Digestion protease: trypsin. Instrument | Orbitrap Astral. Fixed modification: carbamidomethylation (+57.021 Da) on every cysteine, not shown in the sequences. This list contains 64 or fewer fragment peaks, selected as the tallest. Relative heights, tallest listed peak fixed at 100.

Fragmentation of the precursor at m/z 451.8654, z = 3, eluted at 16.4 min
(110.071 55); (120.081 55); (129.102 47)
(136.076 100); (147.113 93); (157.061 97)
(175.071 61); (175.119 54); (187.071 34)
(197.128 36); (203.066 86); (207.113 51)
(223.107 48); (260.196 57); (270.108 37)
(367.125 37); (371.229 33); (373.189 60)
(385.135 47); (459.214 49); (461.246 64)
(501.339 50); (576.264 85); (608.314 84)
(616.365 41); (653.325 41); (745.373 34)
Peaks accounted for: 203.066 b2; 576.264 y10++; 608.314 y5; 461.246 y4; 175.071 a2; 373.189 y6++; 120.081 Imm-F; 110.071 Imm-H; 175.119 y1; 459.214 y8++; 745.373 y6
First choice: SDSFGDHFSQAR
ID confidence: near certain, 99%
Mass error: -0.1 ppm; Explained intensity: 45%; Bonds covered: 6 of 11; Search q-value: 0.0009